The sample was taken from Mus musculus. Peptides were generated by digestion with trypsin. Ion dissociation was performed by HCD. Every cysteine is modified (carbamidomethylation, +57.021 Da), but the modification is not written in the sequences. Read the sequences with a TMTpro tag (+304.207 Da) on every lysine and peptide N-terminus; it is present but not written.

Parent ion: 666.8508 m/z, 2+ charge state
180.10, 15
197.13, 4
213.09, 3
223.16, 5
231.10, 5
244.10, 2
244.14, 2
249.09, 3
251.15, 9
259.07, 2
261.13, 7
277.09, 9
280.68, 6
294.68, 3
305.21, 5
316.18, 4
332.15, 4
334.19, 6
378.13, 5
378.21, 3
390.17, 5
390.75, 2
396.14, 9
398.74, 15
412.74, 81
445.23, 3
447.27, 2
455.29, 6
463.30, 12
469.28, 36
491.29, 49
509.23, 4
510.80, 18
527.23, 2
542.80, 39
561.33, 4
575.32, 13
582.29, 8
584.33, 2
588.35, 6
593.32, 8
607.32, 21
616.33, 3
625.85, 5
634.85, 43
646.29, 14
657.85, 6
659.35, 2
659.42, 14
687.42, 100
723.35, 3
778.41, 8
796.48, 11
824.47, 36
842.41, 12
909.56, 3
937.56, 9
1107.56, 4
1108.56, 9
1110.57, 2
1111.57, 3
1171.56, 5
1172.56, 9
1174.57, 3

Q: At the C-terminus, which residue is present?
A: Threonine (T).

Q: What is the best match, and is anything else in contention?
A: WPVHLM[Oxidation]ET (prob. 99%)

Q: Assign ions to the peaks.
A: int(PV) at 197.13, int(HL-CO) at 223.16, y2-H2O at 231.10, int(M[Oxidation]E-CO) at 249.09, int(HL) at 251.15, int(M[Oxidation]E-H2O) at 259.07, int(LM[Oxidation]) at 261.13, int(M[Oxidation]E) at 277.09, cleaved tag at 305.21, y3-CH4SO at 332.15, int(PVH) at 334.19, y3-H2O at 378.13, int(LM[Oxidation]E) at 390.17, y3 at 396.14, b4 2+ at 412.74, y4-CH4SO at 445.23, int(PVHL) at 447.27, a1 at 463.30, b5 2+ at 469.28, b1 at 491.29, y4 at 509.23, int(HLM[Oxidation]E) at 527.23, b6 2+ at 542.80, y5-CH4SO at 582.29, b2 at 588.35, b7 2+ at 607.32, precursor-CH4SO 2+ at 634.85, y5 at 646.29, precursor-H2O 2+ at 657.85, a3 at 659.42, b3 at 687.42, int(PVHLM[Oxidation]E) at 723.35, y7-CH4SO at 778.41, a4 at 796.48, b4 at 824.47, y7 at 842.41, a5 at 909.56, b5 at 937.56

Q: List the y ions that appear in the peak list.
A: y3, y4, y5 and y7.

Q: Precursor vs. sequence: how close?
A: The mass error is +0.1 ppm, as the calculated m/z is 666.8507.